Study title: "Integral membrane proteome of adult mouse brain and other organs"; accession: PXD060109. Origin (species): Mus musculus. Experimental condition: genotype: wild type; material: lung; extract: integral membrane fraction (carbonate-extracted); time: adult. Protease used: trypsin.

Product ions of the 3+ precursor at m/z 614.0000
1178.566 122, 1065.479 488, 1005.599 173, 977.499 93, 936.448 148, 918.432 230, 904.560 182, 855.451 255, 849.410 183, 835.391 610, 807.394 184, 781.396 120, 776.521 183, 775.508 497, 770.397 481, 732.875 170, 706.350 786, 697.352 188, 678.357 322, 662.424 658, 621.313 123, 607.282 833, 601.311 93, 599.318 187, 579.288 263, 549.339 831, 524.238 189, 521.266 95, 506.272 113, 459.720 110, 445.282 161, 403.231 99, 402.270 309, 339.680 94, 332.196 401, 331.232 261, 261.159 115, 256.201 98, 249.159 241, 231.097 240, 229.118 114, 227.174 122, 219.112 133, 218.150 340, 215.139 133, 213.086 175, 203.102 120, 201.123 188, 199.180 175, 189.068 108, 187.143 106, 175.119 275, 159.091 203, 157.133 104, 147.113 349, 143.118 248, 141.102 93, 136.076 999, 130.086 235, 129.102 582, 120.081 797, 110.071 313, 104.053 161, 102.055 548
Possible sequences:
- ARESYVETELIFALAK, very high
Mods: none
Formula: C84H134N20O26
Monoisotopic mass: 1838.9778 Da
Explained intensity: 75%
Cleavages seen: 11 of 15
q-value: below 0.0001
Order taken from the database: A1-Y5
Assigned peaks: E immonium (102.055) | F immonium (120.081) | y1-H2O (129.102) | y1-NH3 (130.086) | Y immonium (136.076) | y1 (147.113) | internal LI-CO (199.180) | y2-NH3 (201.123) | internal ET-CO (203.102) | internal ET-H2O (213.086) | y2 (218.150) | internal FA (219.112) | internal LI (227.174) | internal VE (229.118) | internal ET (231.097) | internal IF (261.159) | y3 (331.232) | internal IFA (332.196) | y4 (402.270) | internal FALA (403.231) | internal LIFA (445.282) | b8-H2O²⁺ (459.720) | b9-H2O²⁺ (524.238) | y5 (549.339) | a5 (579.288) | b5 (607.282) | y6 (662.424) | a6 (678.357) | b6 (706.350) | y7 (775.508) | a7 (807.394) | b7 (835.391) | y8 (904.560) | b8-H2O (918.432) | b8 (936.448) | y9 (1005.599) | b9 (1065.479) | b10 (1178.566)